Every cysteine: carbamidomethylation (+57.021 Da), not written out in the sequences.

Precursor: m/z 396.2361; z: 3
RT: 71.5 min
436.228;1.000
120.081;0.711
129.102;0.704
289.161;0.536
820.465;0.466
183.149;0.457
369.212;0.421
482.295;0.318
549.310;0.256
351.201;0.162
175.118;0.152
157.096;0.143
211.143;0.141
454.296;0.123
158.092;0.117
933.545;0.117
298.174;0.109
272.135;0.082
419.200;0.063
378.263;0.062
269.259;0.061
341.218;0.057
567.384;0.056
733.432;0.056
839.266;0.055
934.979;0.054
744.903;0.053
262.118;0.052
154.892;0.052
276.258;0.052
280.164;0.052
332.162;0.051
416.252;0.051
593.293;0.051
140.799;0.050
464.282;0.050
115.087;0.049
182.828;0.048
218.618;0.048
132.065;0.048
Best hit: GVPISAILFGGR (high)
Modifications: none
Precursor error: -0.4 ppm
Matched intensity: 83%
Residues whose order the peaks leave open: G1-V2, A6-I7
Explained peaks: 175.118 y1 +R, 289.161 y3 +GG, 436.228 y4 +F, 218.618 y4 2+, 549.310 y5 +L, 733.432 y7 +AI, 820.465 y8 +S, 933.545 y9 +I, 157.096 b2 +GV, 158.092 y1-NH3, 272.135 y3-NH3, 419.200 y4-NH3, 129.102 a2, 183.149 PI-CO internal, 211.143 PI internal, 262.118 FGG internal, 280.164 PIS-H2O internal, 298.174 PIS internal, 369.212 PISA internal, 482.295 PISAI internal, 120.081 imm(F)

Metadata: Sample origin: Actinia fragacea. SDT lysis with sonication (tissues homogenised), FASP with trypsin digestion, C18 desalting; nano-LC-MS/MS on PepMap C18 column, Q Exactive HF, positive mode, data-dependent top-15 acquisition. Conditions of this sample: material: nematocysts; extract: SDT buffer protein extract, trypsin digest. Peptides were produced with trypsin as the protease. Note that the instrument was Q Exactive HF.